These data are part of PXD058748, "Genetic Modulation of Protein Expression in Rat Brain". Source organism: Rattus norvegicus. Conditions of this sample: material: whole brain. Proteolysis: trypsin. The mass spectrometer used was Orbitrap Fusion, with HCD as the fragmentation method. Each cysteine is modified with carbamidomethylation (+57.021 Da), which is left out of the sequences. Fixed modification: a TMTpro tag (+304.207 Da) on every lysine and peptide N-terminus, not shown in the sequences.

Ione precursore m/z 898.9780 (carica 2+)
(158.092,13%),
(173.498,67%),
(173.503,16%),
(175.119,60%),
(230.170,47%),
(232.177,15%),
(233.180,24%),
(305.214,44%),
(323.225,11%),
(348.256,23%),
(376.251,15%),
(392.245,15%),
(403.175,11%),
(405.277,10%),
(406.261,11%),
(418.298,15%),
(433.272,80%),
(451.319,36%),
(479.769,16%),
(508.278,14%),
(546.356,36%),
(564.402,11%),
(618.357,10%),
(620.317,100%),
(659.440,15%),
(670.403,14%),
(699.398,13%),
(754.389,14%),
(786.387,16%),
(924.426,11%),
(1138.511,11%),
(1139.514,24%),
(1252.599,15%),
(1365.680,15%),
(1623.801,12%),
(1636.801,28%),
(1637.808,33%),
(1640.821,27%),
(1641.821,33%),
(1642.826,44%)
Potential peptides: {"QILSQSTDSLNMR": "90%"}
Formula: C68[13C]7H130N20[15N]2O26S
Explained intensity: 37%
Cleavages seen: 5 of 12
Observed mass: 1795.941 Da
Order taken from the database: S4-D8, S9-M12
Labelled peaks:
(158.092,13%) "y1-NH3",
(173.498,67%) "none",
(173.503,16%) "none",
(175.119,60%) "y1",
(230.170,47%) "none",
(232.177,15%) "none",
(233.180,24%) "none",
(305.214,44%) "tag ion",
(323.225,11%) "none",
(348.256,23%) "none",
(376.251,15%) "none",
(392.245,15%) "none",
(403.175,11%) "y3-NH3",
(405.277,10%) "a1",
(406.261,11%) "none",
(418.298,15%) "none",
(433.272,80%) "b1",
(451.319,36%) "none",
(479.769,16%) "none",
(508.278,14%) "none",
(546.356,36%) "b2",
(564.402,11%) "none",
(618.357,10%) "none",
(620.317,100%) "y5",
(659.440,15%) "b3",
(670.403,14%) "none",
(699.398,13%) "none",
(754.389,14%) "none",
(786.387,16%) "none",
(924.426,11%) "none",
(1138.511,11%) "y10",
(1139.514,24%) "none",
(1252.599,15%) "none",
(1365.680,15%) "none",
(1623.801,12%) "none",
(1636.801,28%) "none",
(1637.808,33%) "none",
(1640.821,27%) "none",
(1641.821,33%) "none",
(1642.826,44%) "none"